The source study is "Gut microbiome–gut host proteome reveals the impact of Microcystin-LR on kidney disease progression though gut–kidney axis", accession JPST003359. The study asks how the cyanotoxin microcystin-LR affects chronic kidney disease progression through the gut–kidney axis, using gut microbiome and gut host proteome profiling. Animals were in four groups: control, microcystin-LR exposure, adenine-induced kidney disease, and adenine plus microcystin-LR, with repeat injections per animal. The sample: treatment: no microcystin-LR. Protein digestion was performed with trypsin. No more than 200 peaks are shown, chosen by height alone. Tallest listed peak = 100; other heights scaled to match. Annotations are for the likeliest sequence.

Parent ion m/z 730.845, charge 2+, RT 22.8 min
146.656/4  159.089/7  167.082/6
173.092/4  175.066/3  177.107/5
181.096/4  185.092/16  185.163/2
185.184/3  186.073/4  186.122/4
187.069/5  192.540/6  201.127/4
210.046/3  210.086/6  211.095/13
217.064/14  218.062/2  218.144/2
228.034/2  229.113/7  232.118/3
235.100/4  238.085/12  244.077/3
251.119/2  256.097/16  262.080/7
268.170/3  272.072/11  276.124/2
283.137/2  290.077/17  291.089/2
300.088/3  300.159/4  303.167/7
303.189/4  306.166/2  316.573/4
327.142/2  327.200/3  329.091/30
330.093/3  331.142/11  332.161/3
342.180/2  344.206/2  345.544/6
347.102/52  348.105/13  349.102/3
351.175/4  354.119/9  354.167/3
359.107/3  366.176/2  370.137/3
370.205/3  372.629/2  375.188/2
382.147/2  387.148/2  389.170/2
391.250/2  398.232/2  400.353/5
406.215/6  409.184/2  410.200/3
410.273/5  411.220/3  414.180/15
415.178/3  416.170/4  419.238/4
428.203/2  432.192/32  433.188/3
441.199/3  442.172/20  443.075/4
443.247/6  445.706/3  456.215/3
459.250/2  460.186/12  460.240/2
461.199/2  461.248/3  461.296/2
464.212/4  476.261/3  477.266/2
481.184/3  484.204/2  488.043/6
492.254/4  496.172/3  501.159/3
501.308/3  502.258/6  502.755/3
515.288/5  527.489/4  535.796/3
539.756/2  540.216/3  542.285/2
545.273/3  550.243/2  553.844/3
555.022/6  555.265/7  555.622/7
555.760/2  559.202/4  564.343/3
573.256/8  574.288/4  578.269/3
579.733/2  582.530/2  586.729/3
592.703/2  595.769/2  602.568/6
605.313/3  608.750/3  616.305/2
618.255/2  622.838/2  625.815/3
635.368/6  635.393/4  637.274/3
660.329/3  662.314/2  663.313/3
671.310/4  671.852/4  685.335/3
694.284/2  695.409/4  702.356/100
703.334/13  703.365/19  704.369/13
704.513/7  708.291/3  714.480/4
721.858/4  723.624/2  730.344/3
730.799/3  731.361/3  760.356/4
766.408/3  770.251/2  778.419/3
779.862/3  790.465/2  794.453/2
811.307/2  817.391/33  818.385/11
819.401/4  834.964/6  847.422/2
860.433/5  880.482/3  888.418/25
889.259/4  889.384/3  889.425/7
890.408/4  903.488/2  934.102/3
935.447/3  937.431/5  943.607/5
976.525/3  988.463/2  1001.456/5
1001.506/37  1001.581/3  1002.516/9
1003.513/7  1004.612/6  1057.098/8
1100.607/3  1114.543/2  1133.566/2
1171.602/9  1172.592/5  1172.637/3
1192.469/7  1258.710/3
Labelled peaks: 419.238 -> y3 +PFR | 476.261 -> y4 +G | 702.356 -> y6 +PE | 817.391 -> y7 +D | 888.418 -> y8 +A | 1001.506 -> y9 +L | 1171.602 -> y11 +GI | 290.077 -> b2 +EC(cam) | 347.102 -> b3 +G | 460.186 -> b4 +I | 685.335 -> y6-NH3 | 492.254 -> y9-H2O^2+ | 272.072 -> b2-H2O | 329.091 -> b3-H2O | 442.172 -> b4-H2O | 555.265 -> b5-H2O | 432.192 -> a4 | 187.069 -> int. AD | 331.142 -> int. C(cam)GI | 330.093 -> b3-H2O isotope | 348.105 -> b3 isotope | 703.365 -> y6 isotope | 704.369 -> y6 2nd isotope | 889.425 -> y8 isotope | 1002.516 -> y9 isotope | 1003.513 -> y9 2nd isotope
Likeliest peptide: EC(cam)GILADPEGPFR
Conf.: very strong, 99%
Alternative assignments: -
PTMs: carbamidomethylation on C2; Molecular formula: C63H97N17O21S; Calculated monoisotopic mass: 1459.6766 Da; Backbone bonds with an ion: 8 of 12; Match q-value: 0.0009; Observed mass: 1459.675 Da